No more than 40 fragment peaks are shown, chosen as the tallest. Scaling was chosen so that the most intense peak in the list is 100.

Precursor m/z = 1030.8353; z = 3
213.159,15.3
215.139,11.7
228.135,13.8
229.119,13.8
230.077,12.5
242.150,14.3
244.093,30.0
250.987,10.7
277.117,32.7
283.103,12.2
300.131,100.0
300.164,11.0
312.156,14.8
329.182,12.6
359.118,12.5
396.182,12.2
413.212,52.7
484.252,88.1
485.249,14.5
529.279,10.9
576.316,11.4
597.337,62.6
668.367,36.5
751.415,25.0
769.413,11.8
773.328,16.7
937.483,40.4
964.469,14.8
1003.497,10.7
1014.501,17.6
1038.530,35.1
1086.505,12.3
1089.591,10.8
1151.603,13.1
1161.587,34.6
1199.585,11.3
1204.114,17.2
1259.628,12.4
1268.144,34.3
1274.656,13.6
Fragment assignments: 300.131 is b2 +(cam)-NQ, 413.212 is b3 +L, 484.252 is b4 +A, 597.337 is b5 +L, 668.367 is b6 +A, 769.413 is b7 +T, 277.117 is y2-H2O, 283.103 is b2-NH3, 396.182 is b3-NH3, 751.415 is b7-H2O, 937.483 is b8-H2O, 1038.530 is b9-H2O, 1151.603 is b10-H2O, 215.139 is TI internal, 229.119 is DI internal, 230.077 is DN internal, 242.150 is QL internal, 244.093 is NE internal, 329.182 is ALSG internal, 359.118 is DNE internal, 529.279 is WTIQ internal
Peptide: (cam)-NQLALATWTIQGAANALSGDVWDIDNEF
Posterior probability: 0.40
Runners-up: something unlisted, probability 0.60
Neutral mass: 3089.484 Da

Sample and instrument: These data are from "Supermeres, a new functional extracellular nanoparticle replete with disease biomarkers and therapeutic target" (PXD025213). Sample: Homo sapiens. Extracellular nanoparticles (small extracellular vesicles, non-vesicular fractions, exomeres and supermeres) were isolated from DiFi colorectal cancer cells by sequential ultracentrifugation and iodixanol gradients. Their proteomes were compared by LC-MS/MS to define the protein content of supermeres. Peptides were generated by digestion with trypsin. Fragment spectra were generated by HCD and measured on Q Exactive Plus.